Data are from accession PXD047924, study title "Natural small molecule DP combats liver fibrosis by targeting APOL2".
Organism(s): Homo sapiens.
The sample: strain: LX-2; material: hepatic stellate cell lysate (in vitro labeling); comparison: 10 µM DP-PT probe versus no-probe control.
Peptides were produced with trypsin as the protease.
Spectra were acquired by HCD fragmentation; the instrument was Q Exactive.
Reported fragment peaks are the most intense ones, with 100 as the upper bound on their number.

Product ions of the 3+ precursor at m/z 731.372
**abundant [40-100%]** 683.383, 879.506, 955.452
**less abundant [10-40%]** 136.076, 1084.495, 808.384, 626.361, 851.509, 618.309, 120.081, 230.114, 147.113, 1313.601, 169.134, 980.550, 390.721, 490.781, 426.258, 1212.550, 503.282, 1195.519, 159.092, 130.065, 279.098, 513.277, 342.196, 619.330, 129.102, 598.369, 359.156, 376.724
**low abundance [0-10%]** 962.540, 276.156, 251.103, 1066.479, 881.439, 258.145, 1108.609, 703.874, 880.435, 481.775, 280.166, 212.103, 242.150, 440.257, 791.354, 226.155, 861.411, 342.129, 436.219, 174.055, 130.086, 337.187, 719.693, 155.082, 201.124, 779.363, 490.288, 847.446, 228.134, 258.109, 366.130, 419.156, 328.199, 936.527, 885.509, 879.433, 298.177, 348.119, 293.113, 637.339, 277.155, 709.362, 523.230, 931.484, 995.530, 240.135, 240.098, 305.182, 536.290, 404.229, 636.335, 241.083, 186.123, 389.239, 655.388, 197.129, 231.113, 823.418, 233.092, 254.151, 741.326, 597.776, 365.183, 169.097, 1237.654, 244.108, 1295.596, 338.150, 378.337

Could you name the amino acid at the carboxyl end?
It is lysine (K).

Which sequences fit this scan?
- VREQLGPVTQEFW[Trp->Kynurenin]DNLEK 90%

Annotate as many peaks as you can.
683.383 → b6
879.506 → b8
955.452 → y7
1084.495 → y8
808.384 → y6
626.361 → b5
851.509 → a8
618.309 → y5
120.081 → b2-NH3^2
230.114 → int(TQ)
147.113 → y1
1313.601 → y10
169.134 → int(PV-CO)
980.550 → b9
390.721 → b7^2
490.781 → b9^2
1212.550 → y9
503.282 → y4
1195.519 → y9-NH3
159.092 → imm(W)
513.277 → b4
342.196 → b6^2
619.330 → b11^2
129.102 → y1-H2O
598.369 → a5
359.156 → int(TQE)
962.540 → b9-H2O
276.156 → y2
1066.479 → y8-H2O
258.145 → y2-H2O
1108.609 → b10
481.775 → b9-H2O^2
280.166 → int(PVT-H2O)
212.103 → int(TQ-H2O)
242.150 → int(QL)
440.257 → b8^2
791.354 → y6-NH3
130.086 → y1-NH3
155.082 → int(GP)
201.124 → int(VT)
228.134 → int(NL)
258.109 → int(EQ)
298.177 → int(PVT)
240.098 → int(EQ-H2O)
389.239 → y3
655.388 → a6
197.129 → int(PV)
254.151 → int(GPV)
597.776 → y9-H2O^2
1237.654 → b11
1295.596 → y10-H2O
338.150 → int(FW[Trp->Kynurenin])

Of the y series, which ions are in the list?
y1, y2, y3, y4, y5, y6, y7, y8, y9 and y10.

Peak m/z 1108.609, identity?
The peak at m/z 1108.609 is assigned to b10, which represents the first 10 residues (VREQLGPVTQ), charge 1+.

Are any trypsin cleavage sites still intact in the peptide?
No cut occurred after R2, so the count is 1.

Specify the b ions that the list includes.
b4, b5, b6, b7, b8, b9, b10 and b11.